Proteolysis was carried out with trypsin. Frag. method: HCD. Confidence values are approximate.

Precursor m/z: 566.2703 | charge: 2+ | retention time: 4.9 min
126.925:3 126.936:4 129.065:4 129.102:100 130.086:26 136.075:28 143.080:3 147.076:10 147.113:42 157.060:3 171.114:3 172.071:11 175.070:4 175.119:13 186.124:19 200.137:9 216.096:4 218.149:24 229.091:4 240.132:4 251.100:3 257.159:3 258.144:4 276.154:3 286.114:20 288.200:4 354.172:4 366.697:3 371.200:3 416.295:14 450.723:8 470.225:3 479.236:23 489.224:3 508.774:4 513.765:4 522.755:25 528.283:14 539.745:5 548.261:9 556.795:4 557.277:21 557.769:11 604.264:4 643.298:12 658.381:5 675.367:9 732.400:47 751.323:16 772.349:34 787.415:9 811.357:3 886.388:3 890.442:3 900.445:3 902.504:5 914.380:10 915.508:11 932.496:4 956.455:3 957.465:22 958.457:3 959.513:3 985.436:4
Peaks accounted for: y1+ +K 147.113; y2+ +A 218.149; y4+ +FY 528.283; y5+ +D 643.298; y6+ +E 772.349; y7+ +K 900.445; y7++ 450.723; y8+ +G 957.465; y8++ 479.236; y9++ +S 522.755; b2+ +SS 175.070; b5+ +GKE 489.224; b6+ +D 604.264; b7+ +F 751.323; b8+ +Y 914.380; b9+ +A 985.436; y1-H2O+ 129.102; y1-NH3+ 130.086; y2-H2O+ 200.137; y8-H2O++ 470.225; b2-H2O+ 157.060; a2+ 147.076; a8+ 886.388; internal-GK 186.124; internal-KE-H2O 240.132; internal-KE 258.144; imm(Y) 136.075
Plausible peptides:
- SSGKEDFYAK | near certain, 99%
Modifications: none | Formula: C50H74N12O18 | Calculated monoisotopic mass: 1130.5244 Da | Bonds covered: 9 of 9 | Order not shown by the fragments: none